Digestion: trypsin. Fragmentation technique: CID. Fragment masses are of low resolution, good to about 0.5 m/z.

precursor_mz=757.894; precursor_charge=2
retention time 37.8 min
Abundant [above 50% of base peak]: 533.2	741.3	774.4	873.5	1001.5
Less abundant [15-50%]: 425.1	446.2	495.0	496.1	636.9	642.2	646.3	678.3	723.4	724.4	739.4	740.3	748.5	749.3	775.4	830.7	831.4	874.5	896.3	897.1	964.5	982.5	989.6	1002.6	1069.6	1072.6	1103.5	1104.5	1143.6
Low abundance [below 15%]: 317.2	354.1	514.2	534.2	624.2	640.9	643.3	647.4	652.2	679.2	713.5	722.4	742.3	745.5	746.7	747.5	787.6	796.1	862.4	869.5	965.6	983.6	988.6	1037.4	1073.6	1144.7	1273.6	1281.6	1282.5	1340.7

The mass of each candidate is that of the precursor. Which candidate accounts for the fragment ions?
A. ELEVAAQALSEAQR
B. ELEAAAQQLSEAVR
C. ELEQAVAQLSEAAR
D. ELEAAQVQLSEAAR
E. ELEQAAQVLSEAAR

The answer is D.

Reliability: 99%
Fragment ions: 317.2: y3; 354.1: b3-H2O; 425.1: b4-H2O; 446.2: y4; 496.1: b5-H2O; 514.2: b5; 533.2: y5; 534.2: y5 iso1; 624.2: b6-H2O; 636.9: y12 2+; 642.2: b6; 643.3: b6 iso1; 646.3: y6; 647.4: y6 iso1; 713.5: a7; 723.4: b7-H2O; 724.4: b7-H2O iso1; 741.3: b7; 742.3: b7 iso1; 774.4: y7; 775.4: y7 iso1; 869.5: b8; 873.5: y8; 874.5: y8 iso1; 964.5: b9-H2O; 982.5: b9; 983.6: b9 iso1; 1001.5: y9; 1002.6: y9 iso1; 1069.6: b10; 1072.6: y10; 1073.6: y10 iso1; 1143.6: y11; 1144.7: y11 iso1; 1340.7: b13